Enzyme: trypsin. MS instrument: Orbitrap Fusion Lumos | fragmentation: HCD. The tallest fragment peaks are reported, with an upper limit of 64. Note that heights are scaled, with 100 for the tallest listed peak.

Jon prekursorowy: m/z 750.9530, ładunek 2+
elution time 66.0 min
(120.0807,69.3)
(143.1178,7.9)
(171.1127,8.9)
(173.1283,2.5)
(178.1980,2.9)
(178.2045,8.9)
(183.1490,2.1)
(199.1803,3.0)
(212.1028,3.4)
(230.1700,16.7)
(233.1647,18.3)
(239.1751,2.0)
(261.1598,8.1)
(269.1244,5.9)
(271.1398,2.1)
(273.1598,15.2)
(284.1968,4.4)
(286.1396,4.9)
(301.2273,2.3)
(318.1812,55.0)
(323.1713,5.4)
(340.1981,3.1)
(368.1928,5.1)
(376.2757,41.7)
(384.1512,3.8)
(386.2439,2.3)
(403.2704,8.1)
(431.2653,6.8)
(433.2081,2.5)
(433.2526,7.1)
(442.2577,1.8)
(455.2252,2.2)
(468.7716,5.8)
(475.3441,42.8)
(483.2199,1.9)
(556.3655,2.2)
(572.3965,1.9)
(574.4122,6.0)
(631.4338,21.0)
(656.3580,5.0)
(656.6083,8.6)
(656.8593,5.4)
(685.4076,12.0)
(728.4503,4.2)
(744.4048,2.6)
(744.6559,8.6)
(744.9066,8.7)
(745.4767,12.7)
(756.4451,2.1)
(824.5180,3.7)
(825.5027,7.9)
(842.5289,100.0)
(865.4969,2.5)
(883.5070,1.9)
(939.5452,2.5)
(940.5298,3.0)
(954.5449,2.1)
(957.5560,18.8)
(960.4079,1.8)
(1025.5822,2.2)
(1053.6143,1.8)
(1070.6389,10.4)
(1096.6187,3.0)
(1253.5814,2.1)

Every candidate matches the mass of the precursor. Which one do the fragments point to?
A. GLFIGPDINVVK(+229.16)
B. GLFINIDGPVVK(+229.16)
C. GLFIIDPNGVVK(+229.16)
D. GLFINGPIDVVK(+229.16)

Chosen: C (GLFIIDPNGVVK(+229.16)). Matched b and y ions: 7 for A, 7 for B, 11 for C and 7 for D.

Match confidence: very strong, 99%
Fragment assignments:
- y1+ +K(+229.16), 376.2757
- y2+ +V, 475.3441
- y3+ +V, 574.4122
- y4+ +G, 631.4338
- y5+ +N, 745.4767
- y6+ +P, 842.5289
- y7+ +D, 957.5560
- y8+ +I, 1070.6389
- b2+ +GL, 171.1127
- b3+ +F, 318.1812
- b4+ +I, 431.2653
- y5-NH3+, 728.4503
- y6-NH3+, 825.5027
- y7-H2O+, 939.5452
- y7-NH3+, 940.5298
- y8-NH3+, 1053.6143
- a2+, 143.1178
- a4+, 403.2704
- int(PN), 212.1028
- int(LF-CO), 233.1647
- int(LF), 261.1598
- int(PNG), 269.1244
- int(NGV), 271.1398
- int(PNGV), 368.1928
- int(DPNG), 384.1512
- imm(F), 120.0807
- cleaved tag, 230.1700